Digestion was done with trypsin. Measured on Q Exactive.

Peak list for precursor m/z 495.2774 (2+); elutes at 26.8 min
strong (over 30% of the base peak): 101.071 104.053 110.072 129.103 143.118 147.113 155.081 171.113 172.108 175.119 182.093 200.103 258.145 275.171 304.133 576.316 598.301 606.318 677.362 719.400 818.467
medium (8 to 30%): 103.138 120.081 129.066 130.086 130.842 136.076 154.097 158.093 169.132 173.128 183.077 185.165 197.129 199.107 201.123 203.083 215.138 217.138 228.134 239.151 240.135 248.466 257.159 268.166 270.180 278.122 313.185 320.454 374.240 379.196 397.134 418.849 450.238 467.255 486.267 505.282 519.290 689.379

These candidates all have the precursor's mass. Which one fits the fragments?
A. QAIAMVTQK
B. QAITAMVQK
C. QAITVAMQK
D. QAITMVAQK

B = QAITAMVQK. b and y ions matched to peaks: 6 for A, 8 for B, 6 for C and 6 for D.

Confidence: very strong
Assignments: 182.093 = b2-18 | 129.103 = y1-18 | 677.362 = y6 | 147.113 = y1 | 101.071 = a1 | 200.103 = b2 | 576.316 = y5 | 258.145 = y2-17 | 172.108 = a2 | 598.301 = b6-18 | 275.171 = y2 | 304.133 = TAM internal | 104.053 = immonium M | 257.159 = y2-18 | 130.086 = y1-17 | 374.240 = y3 | 486.267 = parent-18^2 | 505.282 = y4 | 183.077 = b2-17 | 467.255 = b5-18 | 313.185 = b3